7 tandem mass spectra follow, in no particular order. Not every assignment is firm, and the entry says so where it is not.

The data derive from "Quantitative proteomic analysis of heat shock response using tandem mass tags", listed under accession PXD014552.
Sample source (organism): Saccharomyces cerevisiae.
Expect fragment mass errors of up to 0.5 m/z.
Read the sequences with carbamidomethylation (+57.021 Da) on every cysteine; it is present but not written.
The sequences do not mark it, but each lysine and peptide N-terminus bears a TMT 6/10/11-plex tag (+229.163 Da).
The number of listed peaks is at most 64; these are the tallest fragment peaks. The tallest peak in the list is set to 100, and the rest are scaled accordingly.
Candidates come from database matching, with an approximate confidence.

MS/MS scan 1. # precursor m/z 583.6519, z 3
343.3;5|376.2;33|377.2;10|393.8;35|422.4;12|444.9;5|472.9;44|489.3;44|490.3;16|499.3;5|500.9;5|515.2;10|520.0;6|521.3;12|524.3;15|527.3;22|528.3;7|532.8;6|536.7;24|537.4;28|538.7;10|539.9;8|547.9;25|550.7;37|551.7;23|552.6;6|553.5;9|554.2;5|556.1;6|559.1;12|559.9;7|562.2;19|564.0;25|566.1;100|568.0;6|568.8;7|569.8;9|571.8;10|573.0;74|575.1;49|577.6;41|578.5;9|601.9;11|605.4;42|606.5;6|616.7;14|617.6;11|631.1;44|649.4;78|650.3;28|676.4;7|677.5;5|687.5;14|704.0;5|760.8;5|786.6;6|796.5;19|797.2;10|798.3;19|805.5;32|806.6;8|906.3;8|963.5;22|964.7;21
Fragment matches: b1 343.3 | y1 376.2 | y1 M+1 377.2 | y4^2+ 393.8 | y5^2+ 422.4 | b6-H2O^2+ 444.9 | y6^2+ 472.9 | y2 489.3 | y7^2+ 537.4 | b8^2+ 550.7 | y8^2+ 573.0 | p-H2O^3+ 577.6 | b3 605.4 | b3 M+1 606.5 | b9^2+ 631.1 | y3 649.4 | y3 M+1 650.3 | b4 676.4 | b10^2+ 687.5 | y10^2+ 704.0 | y4 786.6 | b5 805.5 | b5 M+1 806.6 | b7 963.5
ID: IFDAETGHCLK
Estimated probability: 0.99
PTMs: only the fixed ones | Precursor error: +0.3 ppm | Order taken from the database: F2-D3

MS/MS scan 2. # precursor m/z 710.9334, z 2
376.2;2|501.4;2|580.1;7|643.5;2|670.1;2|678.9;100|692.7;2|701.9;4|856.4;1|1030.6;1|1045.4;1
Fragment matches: no ion series assigned
ID: unidentified

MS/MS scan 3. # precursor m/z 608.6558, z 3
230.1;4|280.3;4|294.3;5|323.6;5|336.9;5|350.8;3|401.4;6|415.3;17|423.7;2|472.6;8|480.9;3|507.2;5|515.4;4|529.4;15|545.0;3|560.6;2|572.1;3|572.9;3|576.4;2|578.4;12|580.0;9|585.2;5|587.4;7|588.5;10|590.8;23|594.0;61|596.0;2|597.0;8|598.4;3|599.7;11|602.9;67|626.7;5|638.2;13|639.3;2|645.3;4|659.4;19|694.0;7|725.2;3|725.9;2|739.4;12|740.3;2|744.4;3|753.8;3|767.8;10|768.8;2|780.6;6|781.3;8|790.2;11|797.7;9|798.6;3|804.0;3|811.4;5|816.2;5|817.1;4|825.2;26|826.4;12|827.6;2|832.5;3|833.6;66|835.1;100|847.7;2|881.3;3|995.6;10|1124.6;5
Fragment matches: b3^2+ 415.3 | b4^2+ 472.6 | y4 507.2 | b5^2+ 529.4 | b1 587.4 | b6^2+ 594.0 | p-H2O^3+ 602.9 | y5 638.2 | y5 M+1 639.3 | b7^2+ 659.4 | b8^2+ 739.4 | b9^2+ 790.2 | b10^2+ 825.2 | y7 881.3 | y8 995.6 | y9 1124.6
ID: KIENNEMCTAR
Estimated probability: 0.99
PTMs: only the fixed ones | Precursor error: +1.1 ppm | Order taken from the database: none

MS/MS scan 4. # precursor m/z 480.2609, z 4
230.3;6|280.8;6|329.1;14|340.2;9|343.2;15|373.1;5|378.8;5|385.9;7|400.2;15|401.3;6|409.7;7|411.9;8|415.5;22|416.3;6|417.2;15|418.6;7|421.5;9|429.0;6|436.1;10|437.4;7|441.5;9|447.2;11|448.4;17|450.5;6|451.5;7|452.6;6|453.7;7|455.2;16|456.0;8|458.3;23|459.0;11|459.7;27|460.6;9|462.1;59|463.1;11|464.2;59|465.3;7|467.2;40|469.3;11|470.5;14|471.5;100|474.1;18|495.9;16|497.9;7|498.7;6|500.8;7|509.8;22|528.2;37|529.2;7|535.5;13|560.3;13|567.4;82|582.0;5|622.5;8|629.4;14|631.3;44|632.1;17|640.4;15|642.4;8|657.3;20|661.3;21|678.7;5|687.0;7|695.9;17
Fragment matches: b1 343.2 | b2 400.2 | y9^3+ 464.2 | y6^2+ 509.8 | b3 528.2 | b3 M+1 529.2 | y4 560.3 | y7^2+ 567.4 | b7^2+ 629.4 | y8^2+ 631.3 | b4 657.3 | y5 661.3 | y9^2+ 695.9
ID: IGQEQDKTTM(ox)HR
Estimated probability: 0.99
PTMs: oxidation on M10 | Precursor error: +0.1 ppm | Order taken from the database: T9-R12

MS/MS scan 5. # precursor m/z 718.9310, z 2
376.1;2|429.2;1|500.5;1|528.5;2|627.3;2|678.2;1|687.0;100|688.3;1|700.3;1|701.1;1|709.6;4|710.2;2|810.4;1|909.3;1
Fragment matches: no ion series assigned
ID: none found

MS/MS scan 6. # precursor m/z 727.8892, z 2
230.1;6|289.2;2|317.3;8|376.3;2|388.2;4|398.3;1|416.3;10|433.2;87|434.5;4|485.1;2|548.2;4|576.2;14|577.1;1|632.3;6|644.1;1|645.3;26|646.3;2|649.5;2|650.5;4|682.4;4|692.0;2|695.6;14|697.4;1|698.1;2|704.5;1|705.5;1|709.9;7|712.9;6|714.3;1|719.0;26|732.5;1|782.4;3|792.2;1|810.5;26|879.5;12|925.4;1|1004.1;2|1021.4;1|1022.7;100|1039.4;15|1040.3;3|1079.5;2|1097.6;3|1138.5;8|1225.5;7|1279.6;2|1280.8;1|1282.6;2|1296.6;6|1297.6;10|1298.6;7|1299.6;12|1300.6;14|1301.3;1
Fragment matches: b1 317.3 | a2 388.2 | b2 416.3 | y2 433.2 | b3 576.2 | b3 M+1 577.1 | y4 645.3 | y4 M+1 646.3 | p-H2O^2+ 719.0 | a5 782.4 | b5 810.5 | y6 879.5 | b7 1022.7 | y7 1039.4 | y7 M+1 1040.3 | b8 1079.5 | y8 1138.5
ID: SVCFSPDGK
Estimated probability: 0.99
PTMs: only the fixed ones | Precursor error: -0.2 ppm | Order taken from the database: F4-S5, P6-D7

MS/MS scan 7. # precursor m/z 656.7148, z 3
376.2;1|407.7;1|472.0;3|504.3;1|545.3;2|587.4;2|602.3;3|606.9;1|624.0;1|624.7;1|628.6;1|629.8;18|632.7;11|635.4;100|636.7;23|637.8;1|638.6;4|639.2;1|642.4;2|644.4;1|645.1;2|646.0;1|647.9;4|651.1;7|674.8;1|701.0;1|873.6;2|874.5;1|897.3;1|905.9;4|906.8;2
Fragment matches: no ion series assigned
ID: not identified